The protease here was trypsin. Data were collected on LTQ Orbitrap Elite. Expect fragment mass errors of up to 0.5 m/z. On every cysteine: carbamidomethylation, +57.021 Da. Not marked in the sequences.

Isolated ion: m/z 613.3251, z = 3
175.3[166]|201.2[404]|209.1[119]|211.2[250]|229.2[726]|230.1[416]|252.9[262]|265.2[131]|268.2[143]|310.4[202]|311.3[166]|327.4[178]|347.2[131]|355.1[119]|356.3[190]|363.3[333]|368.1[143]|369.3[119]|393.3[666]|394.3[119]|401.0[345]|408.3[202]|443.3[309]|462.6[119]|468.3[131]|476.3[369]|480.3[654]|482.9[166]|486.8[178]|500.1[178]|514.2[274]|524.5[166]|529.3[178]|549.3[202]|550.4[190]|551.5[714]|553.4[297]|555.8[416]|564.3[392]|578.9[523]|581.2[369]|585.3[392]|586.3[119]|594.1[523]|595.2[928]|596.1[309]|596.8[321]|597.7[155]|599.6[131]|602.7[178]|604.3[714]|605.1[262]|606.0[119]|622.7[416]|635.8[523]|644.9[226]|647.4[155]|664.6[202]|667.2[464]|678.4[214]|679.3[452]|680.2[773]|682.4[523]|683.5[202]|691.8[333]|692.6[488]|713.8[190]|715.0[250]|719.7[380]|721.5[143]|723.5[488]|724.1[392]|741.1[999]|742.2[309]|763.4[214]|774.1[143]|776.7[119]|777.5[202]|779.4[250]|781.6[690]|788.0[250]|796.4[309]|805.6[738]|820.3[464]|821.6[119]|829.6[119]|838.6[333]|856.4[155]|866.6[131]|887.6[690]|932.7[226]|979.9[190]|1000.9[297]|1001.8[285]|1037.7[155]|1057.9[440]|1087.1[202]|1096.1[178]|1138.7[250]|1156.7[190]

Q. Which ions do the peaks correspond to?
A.
175.3: y1 +R
393.3: y3 +FA
480.3: y4 +S
551.5: y5 +A
682.4: y6 +M
781.6: y7 +V
838.6: y8 +G
476.3: y9++ +L
719.7: y13++
805.6: y15++ +GD
229.2: b2 +DL
564.3: b5 +GDY
887.6: b8 +PLL
529.3: b10++ +LG
1156.7: b11 +V
578.9: b11++
680.2: b13++ +MA
723.5: b14++ +S
211.2: b2-H2O
268.2: b3-H2O
1138.7: b11-H2O
788.0: b15-H2O++
394.3: y3 iso1
683.5: y6 iso1

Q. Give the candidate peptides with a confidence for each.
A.
- DLGDYPLLLGVMASFAR, 0.90

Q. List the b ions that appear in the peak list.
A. b2, b5, b8, b10, b11, b13 and b14.

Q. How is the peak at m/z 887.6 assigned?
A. The peak at m/z 887.6 is assigned to b8, which represents the first 8 residues (DLGDYPLL), charge 1+.

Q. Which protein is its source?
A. Uncharacterized protein (Tb06.3A7.700, Q585C7), residues 382 to 398.

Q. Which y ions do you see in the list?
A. y1, y3, y4, y5, y6, y7, y8, y9, y13 and y15.